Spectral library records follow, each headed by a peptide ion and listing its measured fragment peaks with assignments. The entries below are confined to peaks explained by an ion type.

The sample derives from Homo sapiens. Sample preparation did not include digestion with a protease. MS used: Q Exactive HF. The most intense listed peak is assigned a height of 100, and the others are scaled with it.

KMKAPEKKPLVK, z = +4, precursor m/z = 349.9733
• (104.053 4) = M immonium
• (129.102 100) = y1-18
• (130.087 19) = b3^3
• (147.113 25) = y1
• (228.171 4) = y2-18
• (243.117 5) = b2-17
• (246.182 17) = y2
• (260.143 8) = b2
• (331.181 8) = int(MKA)
• (355.199 10) = int(PEK)
• (359.266 10) = y3
• (426.236 4) = int(KAPE)
• (442.249 11) = b4-17
• (456.319 47) = y4
• (483.294 9) = int(PEKK)
• (584.415 7) = y5
• (693.432 4) = int(PEKKPL)
• (712.511 7) = y6
• (813.469 4) = b7
• (823.542 10) = y7-18
• (841.553 7) = y7
• (938.607 60) = y8
• (1009.643 17) = y9
• (1137.737 8) = y10
Confidence in the match: 0.99

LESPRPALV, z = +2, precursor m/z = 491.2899
• (102.055 1) = E immonium
• (118.087 5) = y1
• (169.098 1) = int(PA)
• (215.140 24) = a2
• (231.171 2) = y2
• (243.135 22) = b2
• (330.167 4) = b3
• (341.194 1) = int(SPR)
• (376.210 2) = b7^2
• (399.261 2) = y4
• (652.416 30) = y6
• (721.439 1) = y7-18
• (733.402 4) = b7-18
• (739.449 100) = y7
• (751.412 16) = b7
• (836.503 7) = a8
• (850.481 4) = y8-18
• (864.496 16) = b8
• (868.491 27) = y8
Confidence in the match: 0.99